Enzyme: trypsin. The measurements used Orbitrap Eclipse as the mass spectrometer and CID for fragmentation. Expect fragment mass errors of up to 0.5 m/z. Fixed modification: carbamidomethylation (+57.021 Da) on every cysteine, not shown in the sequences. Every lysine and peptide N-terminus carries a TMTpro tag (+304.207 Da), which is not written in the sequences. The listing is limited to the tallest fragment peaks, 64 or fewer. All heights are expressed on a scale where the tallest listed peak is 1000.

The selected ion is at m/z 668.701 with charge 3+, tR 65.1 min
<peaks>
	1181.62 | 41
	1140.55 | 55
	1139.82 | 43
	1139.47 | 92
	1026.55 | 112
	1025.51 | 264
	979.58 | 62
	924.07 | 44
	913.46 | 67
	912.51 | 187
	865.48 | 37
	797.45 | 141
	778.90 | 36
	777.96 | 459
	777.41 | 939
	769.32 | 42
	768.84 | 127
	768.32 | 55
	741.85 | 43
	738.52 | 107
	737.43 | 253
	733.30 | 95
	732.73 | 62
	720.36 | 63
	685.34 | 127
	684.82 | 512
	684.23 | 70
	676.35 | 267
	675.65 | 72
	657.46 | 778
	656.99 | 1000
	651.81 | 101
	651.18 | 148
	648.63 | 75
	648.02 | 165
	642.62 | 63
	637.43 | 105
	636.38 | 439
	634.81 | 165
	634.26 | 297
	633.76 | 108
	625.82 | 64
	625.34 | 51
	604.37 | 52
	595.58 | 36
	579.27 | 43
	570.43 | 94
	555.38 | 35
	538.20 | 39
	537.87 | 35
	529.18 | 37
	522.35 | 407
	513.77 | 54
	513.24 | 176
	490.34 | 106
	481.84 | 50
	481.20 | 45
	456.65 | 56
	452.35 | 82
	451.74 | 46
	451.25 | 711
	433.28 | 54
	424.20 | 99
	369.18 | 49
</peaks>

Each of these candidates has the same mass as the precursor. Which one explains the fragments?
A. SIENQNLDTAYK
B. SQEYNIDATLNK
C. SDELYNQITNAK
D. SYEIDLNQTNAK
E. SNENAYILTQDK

D, namely SYEIDLNQTNAK.

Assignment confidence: 99%
Annotated peaks: 369.18 (y_4(2+)), 451.25 (y_1), 490.34 (y_6(2+)), 513.24 (b_6(2+)), 522.35 (y_2), 555.38 (b_2), 570.43 (b_7(2+)), 604.37 (y_8(2+)), 625.34 (b_8-H2O(2+)), 634.26 (b_8(2+)), 636.38 (y_3), 637.43 (y_3 iso1), 684.82 (b_9(2+)), 720.36 (y_4-NH3), 737.43 (y_4), 738.52 (y_4 iso1), 741.85 (b_10(2+)), 768.84 (b_11-H2O(2+) or b_11-NH3(2+)), 777.41 (b_11(2+)), 797.45 (b_4), 865.48 (y_5), 912.51 (b_5), 913.46 (b_5 iso1), 979.58 (y_6), 1025.51 (b_6), 1026.55 (b_6 iso1), 1139.47 (b_7)